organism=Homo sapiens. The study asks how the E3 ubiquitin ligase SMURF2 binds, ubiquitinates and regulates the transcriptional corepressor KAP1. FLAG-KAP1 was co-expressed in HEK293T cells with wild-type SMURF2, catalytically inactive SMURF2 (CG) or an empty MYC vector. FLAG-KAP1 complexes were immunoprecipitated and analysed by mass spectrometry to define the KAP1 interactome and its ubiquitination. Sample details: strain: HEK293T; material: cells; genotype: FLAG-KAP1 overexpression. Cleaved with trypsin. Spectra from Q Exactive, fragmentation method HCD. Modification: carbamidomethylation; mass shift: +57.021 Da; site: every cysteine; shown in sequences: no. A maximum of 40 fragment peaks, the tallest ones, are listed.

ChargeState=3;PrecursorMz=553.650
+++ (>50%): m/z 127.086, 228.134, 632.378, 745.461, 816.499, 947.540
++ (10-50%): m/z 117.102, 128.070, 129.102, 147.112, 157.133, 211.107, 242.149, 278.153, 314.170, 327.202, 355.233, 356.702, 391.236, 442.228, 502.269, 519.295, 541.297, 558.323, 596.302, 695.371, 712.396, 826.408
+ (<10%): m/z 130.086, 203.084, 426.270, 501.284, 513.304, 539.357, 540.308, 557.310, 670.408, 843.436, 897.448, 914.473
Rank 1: unidentified